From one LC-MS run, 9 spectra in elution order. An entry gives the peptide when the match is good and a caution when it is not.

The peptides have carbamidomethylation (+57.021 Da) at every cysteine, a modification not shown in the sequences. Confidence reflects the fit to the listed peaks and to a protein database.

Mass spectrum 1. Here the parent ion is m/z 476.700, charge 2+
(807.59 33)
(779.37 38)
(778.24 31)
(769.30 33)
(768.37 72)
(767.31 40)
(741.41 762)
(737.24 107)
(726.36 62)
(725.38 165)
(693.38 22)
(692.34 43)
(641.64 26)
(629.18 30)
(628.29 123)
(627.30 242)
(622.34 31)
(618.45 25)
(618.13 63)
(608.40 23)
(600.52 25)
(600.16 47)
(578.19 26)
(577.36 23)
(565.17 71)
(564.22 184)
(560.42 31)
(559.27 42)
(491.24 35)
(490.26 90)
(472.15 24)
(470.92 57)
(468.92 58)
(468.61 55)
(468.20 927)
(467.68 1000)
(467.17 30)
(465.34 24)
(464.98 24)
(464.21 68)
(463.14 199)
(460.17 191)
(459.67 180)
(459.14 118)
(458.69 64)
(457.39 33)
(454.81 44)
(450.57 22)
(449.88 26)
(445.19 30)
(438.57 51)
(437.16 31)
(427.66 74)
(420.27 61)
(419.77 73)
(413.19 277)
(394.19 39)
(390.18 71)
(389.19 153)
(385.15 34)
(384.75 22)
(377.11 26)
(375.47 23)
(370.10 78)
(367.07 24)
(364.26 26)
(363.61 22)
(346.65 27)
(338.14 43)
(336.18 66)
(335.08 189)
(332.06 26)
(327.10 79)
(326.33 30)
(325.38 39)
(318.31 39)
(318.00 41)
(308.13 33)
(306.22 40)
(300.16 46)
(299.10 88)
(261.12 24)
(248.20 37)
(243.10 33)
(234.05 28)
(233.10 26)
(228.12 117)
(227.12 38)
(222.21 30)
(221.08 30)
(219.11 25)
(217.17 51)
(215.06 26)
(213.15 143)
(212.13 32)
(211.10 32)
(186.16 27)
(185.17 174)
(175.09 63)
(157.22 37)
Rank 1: [Formyl]-MTGATQCR (highly likely)
Theoretical neutral mass: 951.3902 Da
Cleavages seen: 5 of 7
Protein match: 60S ribosomal protein L17 (AB1Y20_017522, A0AB34JNP1)
Neutral mass: 951.385 Da
Stretches of unproven order: M1-T2, G3-A4
Peak labels: 175.09 is y1; 335.08 is y2; 463.14 is y3; 564.22 is y4; 692.34 is y6; 261.12 is b2; 389.19 is b4; 490.26 is b5; 778.24 is b7; 445.19 is y3-H2O; 243.10 is b2-H2O; 233.10 is a2; 467.68 is precursor-H2O 2+; 464.21 is y3 iso1; 491.24 is b5 iso1; 565.17 is y4 iso1; 693.38 is y6 iso1

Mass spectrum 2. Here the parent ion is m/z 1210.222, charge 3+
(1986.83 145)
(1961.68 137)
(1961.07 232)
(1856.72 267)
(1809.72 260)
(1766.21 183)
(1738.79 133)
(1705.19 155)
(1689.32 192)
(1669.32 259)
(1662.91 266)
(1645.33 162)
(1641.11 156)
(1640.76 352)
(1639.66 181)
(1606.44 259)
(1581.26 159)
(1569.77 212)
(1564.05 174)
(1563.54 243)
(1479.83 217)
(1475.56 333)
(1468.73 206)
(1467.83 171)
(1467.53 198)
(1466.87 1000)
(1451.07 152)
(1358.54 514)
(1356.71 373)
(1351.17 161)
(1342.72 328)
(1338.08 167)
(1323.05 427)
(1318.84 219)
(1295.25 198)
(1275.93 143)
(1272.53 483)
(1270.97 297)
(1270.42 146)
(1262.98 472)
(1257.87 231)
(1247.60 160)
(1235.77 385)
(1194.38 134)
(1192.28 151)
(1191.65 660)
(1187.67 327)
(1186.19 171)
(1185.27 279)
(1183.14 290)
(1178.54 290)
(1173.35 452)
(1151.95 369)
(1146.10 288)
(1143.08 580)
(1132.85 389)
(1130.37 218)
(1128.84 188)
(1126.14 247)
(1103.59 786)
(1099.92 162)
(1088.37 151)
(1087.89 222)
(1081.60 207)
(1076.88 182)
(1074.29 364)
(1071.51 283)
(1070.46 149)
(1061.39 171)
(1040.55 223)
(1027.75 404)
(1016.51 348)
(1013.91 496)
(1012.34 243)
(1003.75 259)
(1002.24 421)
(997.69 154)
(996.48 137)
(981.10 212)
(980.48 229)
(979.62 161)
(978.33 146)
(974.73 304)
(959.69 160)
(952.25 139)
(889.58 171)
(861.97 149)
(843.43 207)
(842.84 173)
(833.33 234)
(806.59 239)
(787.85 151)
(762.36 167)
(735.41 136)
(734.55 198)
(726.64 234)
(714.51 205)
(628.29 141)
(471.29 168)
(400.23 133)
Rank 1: LAHAGLDQPAEPAAPEAEEEGEGAEAAGGDGEVVANAK as its M+1 isotope (highly likely)
Theoretical neutral mass: 3626.6609 Da
Cleavages seen: 10 of 37
Protein match: Protein NLRC3 (AB1Y20_006308, A0AB34J296)
Neutral mass: 3627.644 Da (M+1 peak)
Stretches of unproven order: L1-D7, P9-E11, P12-A14, P15-E20, G21-G23, A24-E25, G28-V33, V34-K38
Peak labels: 1016.51 is y11; 1358.54 is y15; 1262.98 is y27 2+; 1475.56 is y31 2+; 806.59 is b8; 1103.59 is b11; 1342.72 is b14; 1013.91 is b20 2+; 1235.77 is b25 2+; 1270.97 is b26 2+; 1564.05 is b33 2+; 1466.87 is y31-H2O 2+

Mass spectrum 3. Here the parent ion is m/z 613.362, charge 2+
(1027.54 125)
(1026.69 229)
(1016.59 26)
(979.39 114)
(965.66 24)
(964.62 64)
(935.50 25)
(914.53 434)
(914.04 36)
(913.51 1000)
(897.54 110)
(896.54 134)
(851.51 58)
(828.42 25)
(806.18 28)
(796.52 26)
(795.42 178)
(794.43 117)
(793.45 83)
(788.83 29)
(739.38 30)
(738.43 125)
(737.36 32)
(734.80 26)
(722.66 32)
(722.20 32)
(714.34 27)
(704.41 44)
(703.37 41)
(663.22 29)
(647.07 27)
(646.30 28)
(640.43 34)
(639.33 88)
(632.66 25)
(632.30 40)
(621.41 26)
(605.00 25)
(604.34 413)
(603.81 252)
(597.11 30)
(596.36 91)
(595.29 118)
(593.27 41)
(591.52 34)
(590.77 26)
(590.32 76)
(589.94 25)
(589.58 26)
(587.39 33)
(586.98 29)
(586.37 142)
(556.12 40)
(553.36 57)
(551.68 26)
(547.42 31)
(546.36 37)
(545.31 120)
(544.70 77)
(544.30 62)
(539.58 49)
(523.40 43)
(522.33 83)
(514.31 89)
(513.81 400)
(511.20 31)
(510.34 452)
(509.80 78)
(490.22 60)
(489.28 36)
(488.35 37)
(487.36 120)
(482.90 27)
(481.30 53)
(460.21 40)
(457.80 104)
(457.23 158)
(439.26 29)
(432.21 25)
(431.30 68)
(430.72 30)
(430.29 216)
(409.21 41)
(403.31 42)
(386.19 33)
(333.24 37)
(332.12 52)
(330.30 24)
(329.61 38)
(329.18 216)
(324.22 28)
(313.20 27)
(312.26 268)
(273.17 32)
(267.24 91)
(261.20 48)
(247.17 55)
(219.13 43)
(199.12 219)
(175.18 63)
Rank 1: VVLPIAEEVGAK as its M+1 isotope (almost certain)
Theoretical neutral mass: 1223.7125 Da
Cleavages seen: 6 of 11
Protein match: peptidylprolyl isomerase (AB1Y20_002323, A0AB34J878)
Neutral mass: 1224.709 Da (M+1 peak)
Stretches of unproven order: V9-K12
Peak labels: 632.30 is y6; 703.37 is y7; 913.51 is y9; 457.23 is y9 2+; 1026.69 is y10; 513.81 is y10 2+; 199.12 is b2; 312.26 is b3; 409.21 is b4; 522.33 is b5; 851.51 is b8; 896.54 is y9-NH3; 704.41 is b7-H2O; 604.34 is precursor-H2O 2+; 1027.54 is y10 iso1

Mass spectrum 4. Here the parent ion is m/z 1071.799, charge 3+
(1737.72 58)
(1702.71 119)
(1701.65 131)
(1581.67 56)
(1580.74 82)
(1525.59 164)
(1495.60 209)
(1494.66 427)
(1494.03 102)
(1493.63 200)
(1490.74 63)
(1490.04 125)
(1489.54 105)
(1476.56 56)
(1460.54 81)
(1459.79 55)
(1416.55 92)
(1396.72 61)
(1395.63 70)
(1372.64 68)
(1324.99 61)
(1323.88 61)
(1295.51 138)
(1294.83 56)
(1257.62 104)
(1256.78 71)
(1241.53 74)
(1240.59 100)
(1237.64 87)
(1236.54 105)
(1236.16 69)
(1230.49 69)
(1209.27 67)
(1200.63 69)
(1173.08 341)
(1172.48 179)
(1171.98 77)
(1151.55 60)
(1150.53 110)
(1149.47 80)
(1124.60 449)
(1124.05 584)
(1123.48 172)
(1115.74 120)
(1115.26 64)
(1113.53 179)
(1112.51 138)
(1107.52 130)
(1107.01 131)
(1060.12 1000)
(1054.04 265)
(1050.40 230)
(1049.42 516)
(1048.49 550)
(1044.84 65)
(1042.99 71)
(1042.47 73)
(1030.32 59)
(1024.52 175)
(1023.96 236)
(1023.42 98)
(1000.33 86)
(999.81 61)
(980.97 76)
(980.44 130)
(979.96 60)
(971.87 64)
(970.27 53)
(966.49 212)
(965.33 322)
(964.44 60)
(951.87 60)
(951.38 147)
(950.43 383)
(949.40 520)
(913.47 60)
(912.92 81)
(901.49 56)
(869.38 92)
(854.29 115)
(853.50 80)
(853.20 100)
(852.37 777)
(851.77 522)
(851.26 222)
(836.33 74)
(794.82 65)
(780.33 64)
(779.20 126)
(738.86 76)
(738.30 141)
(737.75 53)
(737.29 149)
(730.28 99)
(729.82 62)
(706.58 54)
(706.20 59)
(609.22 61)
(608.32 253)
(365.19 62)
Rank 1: GEEAEASGGEGGEGGGGEAVAEDPFYEEAVARK as its M+2 isotope (about even)
Neutral mass: 3212.375 Da (M+2 peak)
Peak labels: 965.33 is y8; 1112.51 is y9; 912.92 is y16 2+; 794.82 is b19 2+; 1124.05 is b25 2+; 966.49 is y8 iso1

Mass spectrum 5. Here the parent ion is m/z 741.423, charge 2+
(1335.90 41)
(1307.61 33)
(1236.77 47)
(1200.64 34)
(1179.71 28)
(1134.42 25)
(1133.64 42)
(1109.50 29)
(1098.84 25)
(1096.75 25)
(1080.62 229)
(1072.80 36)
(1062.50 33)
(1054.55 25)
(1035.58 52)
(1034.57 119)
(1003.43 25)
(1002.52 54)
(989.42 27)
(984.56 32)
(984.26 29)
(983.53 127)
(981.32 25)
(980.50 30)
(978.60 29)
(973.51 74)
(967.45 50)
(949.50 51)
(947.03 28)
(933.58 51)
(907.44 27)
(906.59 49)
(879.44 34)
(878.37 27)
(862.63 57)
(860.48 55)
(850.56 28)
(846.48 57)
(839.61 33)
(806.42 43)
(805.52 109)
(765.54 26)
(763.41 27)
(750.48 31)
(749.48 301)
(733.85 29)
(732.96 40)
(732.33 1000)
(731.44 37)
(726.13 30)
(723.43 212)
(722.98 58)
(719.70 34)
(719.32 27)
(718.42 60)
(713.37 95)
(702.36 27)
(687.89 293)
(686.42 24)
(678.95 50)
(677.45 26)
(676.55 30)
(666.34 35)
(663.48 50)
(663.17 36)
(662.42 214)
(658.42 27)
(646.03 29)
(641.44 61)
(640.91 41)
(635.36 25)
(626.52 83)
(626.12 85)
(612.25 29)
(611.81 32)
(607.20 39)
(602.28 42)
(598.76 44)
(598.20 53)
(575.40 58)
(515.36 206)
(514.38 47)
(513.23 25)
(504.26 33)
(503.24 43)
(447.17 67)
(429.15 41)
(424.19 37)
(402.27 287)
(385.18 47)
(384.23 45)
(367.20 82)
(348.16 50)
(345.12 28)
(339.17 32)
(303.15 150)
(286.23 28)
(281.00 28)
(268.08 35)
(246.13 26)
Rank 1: SLFVGATSPYLVVK as its M+1 isotope (almost certain)
Theoretical neutral mass: 1479.8337 Da
Cleavages seen: 7 of 13
Protein match: HECT-type E3 ubiquitin transferase (AB1Y20_020551, A0AB34JUW3)
Neutral mass: 1480.831 Da (M+1 peak)
Stretches of unproven order: S1-F3, G5-A6, Y10-V12, V13-K14
Peak labels: 246.13 is y2; 718.42 is y6; 805.52 is y7; 906.59 is y8; 1034.57 is y10; 1133.64 is y11; 348.16 is b3; 447.17 is b4; 575.40 is b6; 763.41 is b8; 860.48 is b9; 429.15 is b4-H2O; 658.42 is b7-H2O; 732.33 is precursor-H2O 2+; 719.32 is y6 iso1; 806.42 is y7 iso1; 907.44 is y8 iso1; 1035.58 is y10 iso1

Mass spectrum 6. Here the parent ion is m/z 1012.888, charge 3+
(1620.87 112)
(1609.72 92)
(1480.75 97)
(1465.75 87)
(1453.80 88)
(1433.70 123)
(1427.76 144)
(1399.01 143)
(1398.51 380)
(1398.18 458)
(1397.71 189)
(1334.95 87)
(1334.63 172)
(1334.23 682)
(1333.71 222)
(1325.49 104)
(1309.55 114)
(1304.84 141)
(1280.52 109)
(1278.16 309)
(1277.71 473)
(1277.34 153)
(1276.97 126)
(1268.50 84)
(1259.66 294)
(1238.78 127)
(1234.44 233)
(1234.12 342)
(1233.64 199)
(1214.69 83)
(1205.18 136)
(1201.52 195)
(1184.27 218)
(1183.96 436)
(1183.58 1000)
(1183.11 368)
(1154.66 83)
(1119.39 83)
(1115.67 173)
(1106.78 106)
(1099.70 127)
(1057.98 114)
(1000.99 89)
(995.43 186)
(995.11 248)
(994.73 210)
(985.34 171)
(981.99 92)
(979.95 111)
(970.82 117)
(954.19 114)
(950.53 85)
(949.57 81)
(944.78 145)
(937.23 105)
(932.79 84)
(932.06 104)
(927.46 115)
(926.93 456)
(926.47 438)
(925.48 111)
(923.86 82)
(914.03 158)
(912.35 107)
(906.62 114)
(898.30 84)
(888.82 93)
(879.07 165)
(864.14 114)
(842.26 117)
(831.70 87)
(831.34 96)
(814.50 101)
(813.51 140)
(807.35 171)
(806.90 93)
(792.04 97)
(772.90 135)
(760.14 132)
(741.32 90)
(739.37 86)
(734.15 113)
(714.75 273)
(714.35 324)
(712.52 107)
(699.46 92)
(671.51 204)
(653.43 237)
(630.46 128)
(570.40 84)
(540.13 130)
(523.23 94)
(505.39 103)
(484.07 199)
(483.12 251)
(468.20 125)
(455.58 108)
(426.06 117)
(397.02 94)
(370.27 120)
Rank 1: LQQLSTPADAALALQSPPHALVGTPAQLAR as its M+1 isotope (about even) / LQQLSTPADAALALQ[Deamidated]SPPHALVGTPAQLAR (less likely)
Deamidation and a 13C precursor both add about 1 Da.
Protein match: RNA helicase (AB1Y20_018312, A0AB34JNG2)
Neutral mass: 3035.642 Da (M+1 peak)
Peak labels, taking the likeliest candidate: 813.51 is y8; 1427.76 is y14; 714.35 is y14 2+; 914.03 is y18 2+; 1183.58 is y24 2+; 1234.12 is y25 2+; 1277.34 is y26 2+; 1334.23 is y27 2+; 1398.18 is y28 2+; 370.27 is b3; 570.40 is b5; 653.43 is b6-H2O; 926.47 is y28-H2O 3+ or a9; 970.82 is y19 2+ or b19 2+

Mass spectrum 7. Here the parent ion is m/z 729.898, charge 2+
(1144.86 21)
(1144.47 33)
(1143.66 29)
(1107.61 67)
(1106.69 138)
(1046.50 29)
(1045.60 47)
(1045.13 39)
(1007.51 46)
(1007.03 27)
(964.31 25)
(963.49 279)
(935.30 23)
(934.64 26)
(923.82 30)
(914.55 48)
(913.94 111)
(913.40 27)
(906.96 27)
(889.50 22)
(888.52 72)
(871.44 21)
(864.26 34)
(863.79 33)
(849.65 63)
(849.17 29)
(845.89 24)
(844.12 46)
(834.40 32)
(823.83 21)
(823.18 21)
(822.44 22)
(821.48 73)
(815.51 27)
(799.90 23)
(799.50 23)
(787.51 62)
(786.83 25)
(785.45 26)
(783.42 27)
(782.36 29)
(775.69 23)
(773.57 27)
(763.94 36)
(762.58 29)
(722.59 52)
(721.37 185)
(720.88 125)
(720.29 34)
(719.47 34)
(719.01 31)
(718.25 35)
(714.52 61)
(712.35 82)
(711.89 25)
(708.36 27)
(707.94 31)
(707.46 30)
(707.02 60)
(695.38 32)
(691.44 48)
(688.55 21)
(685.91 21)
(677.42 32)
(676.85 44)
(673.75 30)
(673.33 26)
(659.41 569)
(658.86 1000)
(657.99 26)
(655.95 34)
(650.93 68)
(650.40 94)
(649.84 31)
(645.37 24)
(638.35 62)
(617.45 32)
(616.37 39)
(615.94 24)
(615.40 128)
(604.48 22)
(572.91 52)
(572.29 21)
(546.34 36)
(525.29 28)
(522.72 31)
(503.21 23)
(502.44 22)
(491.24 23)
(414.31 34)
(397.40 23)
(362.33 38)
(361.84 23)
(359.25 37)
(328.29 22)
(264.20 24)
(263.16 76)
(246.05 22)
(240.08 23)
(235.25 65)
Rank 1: AAPLN[Deamidated]GLADYIIAR (highly likely)
Theoretical neutral mass: 1457.7878 Da
Cleavages seen: 7 of 13
Protein match: Geranylgeranyl diphosphate synthase (AB1Y20_020703, A0AB34JU98)
Neutral mass: 1457.781 Da
Stretches of unproven order: N5-G6, A8-I11, A13-R14
Peak labels: 246.05 is y2; 359.25 is y3; 821.48 is y7; 934.64 is y8; 1106.69 is y10; 658.86 is y12 2+; 240.08 is b3; 525.29 is b6; 638.35 is b7; 691.44 is b8-H2O; 720.88 is precursor-H2O 2+; 822.44 is y7 iso1; 1107.61 is y10 iso1

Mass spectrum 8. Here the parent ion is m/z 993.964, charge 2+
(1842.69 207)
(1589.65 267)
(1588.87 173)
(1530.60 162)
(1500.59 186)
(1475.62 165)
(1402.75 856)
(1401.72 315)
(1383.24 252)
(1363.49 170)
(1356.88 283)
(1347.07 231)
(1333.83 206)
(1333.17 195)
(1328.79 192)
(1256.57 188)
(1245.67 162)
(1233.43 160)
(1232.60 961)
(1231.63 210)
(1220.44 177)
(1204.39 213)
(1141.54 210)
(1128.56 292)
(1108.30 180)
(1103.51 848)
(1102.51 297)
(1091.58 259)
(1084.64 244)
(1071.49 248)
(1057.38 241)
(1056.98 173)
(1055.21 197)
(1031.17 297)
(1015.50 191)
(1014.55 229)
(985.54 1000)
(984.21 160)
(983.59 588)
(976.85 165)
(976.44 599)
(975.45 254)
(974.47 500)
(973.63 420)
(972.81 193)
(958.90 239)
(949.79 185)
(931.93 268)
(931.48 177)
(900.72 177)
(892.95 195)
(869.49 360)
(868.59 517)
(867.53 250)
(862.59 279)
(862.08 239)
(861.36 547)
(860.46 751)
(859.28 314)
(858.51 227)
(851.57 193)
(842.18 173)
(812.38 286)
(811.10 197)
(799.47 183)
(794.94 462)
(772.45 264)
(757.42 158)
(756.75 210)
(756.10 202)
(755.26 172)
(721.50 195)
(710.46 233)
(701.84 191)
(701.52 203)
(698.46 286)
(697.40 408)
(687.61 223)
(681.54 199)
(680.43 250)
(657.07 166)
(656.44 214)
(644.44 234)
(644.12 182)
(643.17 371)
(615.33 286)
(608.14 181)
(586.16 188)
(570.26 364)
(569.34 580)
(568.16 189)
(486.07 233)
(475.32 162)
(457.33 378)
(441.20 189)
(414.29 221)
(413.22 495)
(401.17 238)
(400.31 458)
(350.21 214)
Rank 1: [Formyl]-EIEGEGLEELYQGVHEK (highly likely)
Theoretical neutral mass: 1985.9218 Da
Cleavages seen: 13 of 16
Protein match: Large ribosomal subunit protein uL18 C-terminal eukaryotes domain-containing protein (AB1Y20_023237, A0AB34JFM4)
Neutral mass: 1985.913 Da
Stretches of unproven order: E1-I2, H15-K17
Peak labels: 413.22 is y3; 569.34 is y5; 697.40 is y6; 860.46 is y7; 973.63 is y8; 1102.51 is y9; 1231.63 is y10; 1401.72 is y12; 701.52 is y12 2+; 859.28 is y15 2+; 400.31 is b3; 457.33 is b4; 586.16 is b5; 643.17 is b6; 1014.55 is b9; 1475.62 is b13; 568.16 is b5-H2O; 615.33 is a6; 644.12 is b6 iso1

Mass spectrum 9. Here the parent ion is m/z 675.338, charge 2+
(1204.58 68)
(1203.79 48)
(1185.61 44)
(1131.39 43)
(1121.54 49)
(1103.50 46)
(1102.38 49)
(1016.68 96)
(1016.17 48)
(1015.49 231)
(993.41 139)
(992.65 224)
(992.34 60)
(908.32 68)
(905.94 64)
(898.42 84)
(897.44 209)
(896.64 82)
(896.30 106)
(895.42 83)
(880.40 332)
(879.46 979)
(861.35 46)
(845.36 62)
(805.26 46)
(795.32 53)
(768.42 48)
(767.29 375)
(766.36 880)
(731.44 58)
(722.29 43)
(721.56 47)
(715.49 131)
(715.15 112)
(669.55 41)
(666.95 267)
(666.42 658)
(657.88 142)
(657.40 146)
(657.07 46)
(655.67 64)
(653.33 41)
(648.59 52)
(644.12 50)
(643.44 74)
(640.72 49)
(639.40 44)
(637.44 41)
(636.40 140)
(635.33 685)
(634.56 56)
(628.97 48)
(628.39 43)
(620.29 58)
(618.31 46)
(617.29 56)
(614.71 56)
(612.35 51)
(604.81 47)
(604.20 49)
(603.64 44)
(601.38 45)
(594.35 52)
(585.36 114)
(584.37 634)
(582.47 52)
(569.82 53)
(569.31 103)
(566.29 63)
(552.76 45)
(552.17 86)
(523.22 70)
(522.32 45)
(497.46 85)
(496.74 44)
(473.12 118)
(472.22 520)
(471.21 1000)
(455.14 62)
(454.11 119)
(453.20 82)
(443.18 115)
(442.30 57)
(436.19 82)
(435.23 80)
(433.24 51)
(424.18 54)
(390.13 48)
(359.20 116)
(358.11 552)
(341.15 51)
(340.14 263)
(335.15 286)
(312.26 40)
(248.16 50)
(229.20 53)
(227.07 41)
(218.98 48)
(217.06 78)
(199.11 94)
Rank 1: [Formyl]-LSELLMYHSTK (highly likely)
Theoretical neutral mass: 1348.6697 Da
Cleavages seen: 8 of 10
Protein match: Histidine kinase/HSP90-like ATPase domain-containing protein (AB1Y20_015933, A0AB34K262)
Neutral mass: 1348.661 Da
Stretches of unproven order: Y7-H8, T10-K11
Peak labels: 248.16 is y2; 335.15 is y3; 635.33 is y5; 766.36 is y6; 879.46 is y7; 992.65 is y8; 496.74 is y8 2+; 1121.54 is y9; 604.81 is y10 2+; 229.20 is b2; 358.11 is b3; 471.21 is b4; 584.37 is b5; 715.49 is b6; 1015.49 is b8; 617.29 is y5-H2O; 340.14 is b3-H2O; 453.20 is b4-H2O; 566.29 is b5-H2O; 1185.61 is b10-H2O; 443.18 is a4; 666.42 is precursor-H2O 2+; 359.20 is b3 iso1; 585.36 is b5 iso1; 636.40 is y5 iso1; 767.29 is y6 iso1; 880.40 is y7 iso1

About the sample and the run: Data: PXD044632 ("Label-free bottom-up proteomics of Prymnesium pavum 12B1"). The sample was obtained from Prymnesium parvum. Sample conditions: strain: 12B1; material: lyophilized cell pellet; extract: tryptic peptides (urea/SDS lysate). The digesting enzyme was trypsin. For these measurements the instrument was Orbitrap Fusion and fragmentation was done by CID. Expect fragment mass errors of up to 0.5 m/z.